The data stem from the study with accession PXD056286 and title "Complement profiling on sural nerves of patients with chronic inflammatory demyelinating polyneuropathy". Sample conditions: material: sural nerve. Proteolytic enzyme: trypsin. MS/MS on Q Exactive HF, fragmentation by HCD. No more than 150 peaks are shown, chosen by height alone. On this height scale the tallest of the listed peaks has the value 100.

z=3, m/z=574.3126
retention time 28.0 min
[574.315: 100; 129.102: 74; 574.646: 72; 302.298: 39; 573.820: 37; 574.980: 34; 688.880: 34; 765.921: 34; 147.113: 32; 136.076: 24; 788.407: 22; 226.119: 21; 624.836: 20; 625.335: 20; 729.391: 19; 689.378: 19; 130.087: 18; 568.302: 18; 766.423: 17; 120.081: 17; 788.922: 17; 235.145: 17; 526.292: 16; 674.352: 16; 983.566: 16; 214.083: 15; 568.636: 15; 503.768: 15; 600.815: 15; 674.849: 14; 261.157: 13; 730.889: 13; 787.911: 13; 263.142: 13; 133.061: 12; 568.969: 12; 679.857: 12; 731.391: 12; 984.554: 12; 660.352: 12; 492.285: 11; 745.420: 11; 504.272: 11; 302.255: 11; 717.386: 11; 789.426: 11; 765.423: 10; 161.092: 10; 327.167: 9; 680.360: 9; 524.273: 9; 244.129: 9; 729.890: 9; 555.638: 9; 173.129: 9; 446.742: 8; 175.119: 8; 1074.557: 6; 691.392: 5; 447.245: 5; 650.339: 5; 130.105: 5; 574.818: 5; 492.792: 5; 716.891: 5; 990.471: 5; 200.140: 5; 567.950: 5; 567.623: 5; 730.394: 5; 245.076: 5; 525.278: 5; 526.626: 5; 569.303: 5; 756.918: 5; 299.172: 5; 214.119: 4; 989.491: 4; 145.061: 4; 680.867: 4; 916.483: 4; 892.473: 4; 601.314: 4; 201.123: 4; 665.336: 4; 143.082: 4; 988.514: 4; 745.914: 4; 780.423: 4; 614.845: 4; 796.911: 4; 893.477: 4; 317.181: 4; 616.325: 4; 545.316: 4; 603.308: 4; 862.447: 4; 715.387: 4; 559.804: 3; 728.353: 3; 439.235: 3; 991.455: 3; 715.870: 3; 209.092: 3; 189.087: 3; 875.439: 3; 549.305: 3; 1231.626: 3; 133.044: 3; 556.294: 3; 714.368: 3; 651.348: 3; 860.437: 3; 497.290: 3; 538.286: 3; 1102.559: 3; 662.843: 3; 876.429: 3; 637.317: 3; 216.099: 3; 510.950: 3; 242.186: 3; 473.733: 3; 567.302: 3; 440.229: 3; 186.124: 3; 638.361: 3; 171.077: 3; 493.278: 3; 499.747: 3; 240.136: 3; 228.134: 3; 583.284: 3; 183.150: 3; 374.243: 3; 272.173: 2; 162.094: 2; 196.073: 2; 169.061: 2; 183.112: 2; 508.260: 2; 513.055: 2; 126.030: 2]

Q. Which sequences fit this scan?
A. GSSLKIEERAEFLNK
ID confidence: 99%

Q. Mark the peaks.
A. Imm-F 120.081, y1-H2O 129.102, y1-NH3 130.087, y1-H2O M+1 130.105, b2 145.061, y1 147.113, b3-H2O 214.083, b5-H2O++ 228.134, y2-NH3 244.129, y2 261.157, b4-H2O 327.167, y3 374.243, y8++ 503.768, y8++ M+1 504.272, y13+++ 526.292, y13+++ M+1 526.626, p-H2O+++ 568.302, p-H2O+++ M+1 568.636, p-H2O+++ M+2 568.969, p-H2O+++ M+3 569.303, p+++ 574.315, p+++ M+1 574.646, p+++ M+2 574.980, b11++ 600.815, b11++ M+1 601.314, y10-NH3++ 616.325, y10++ 624.836, y10++ M+1 625.335, y5 650.339, y5 M+1 651.348, b12-H2O++ 665.336, b12++ 674.352, b12++ M+1 674.849, y11++ 688.880, y11++ M+1 689.378, b7 715.387, b13++ 730.889, b13++ M+1 731.391, y12++ 745.420, y13-NH3++ 780.423, b14++ 787.911, b14++ M+1 788.407, y8-H2O 988.514, y8-NH3 989.491, y10-NH3 1231.626